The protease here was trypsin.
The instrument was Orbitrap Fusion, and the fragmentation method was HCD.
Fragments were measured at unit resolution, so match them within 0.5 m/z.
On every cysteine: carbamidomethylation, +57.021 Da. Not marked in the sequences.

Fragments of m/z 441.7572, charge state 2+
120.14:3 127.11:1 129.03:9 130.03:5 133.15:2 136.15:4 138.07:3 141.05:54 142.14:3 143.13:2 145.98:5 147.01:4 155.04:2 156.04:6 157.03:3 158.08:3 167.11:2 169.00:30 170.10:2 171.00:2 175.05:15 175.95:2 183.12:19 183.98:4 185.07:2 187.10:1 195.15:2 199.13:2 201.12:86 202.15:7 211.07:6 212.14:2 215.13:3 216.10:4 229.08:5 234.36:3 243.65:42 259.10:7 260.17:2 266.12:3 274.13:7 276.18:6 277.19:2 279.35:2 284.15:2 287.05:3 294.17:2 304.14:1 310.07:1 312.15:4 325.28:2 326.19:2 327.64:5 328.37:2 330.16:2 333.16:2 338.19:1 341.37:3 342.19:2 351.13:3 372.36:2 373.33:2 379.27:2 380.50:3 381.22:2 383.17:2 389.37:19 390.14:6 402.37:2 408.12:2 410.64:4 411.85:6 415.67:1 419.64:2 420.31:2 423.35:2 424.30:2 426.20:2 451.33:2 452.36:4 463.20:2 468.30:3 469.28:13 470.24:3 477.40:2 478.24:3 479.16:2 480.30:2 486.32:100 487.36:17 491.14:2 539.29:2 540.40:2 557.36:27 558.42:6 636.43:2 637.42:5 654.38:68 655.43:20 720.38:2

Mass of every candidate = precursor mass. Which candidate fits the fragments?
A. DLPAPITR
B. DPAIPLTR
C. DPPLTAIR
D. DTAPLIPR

A: DLPAPITR.

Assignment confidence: near certain
Fragment ions: 175.05 -> y1 | 201.12 -> a2 | 211.07 -> b2-18 | 229.08 -> b2 | 243.65 -> y4^2 | 276.18 -> y2 | 326.19 -> b3 | 379.27 -> b4-18 | 389.37 -> y3 | 468.30 -> y4-18 | 469.28 -> y4-17 | 470.24 -> y4-17 M+1 | 486.32 -> y4 | 487.36 -> y4 M+1 | 557.36 -> y5 | 558.42 -> y5 M+1 | 637.42 -> y6-17 | 654.38 -> y6 | 655.43 -> y6 M+1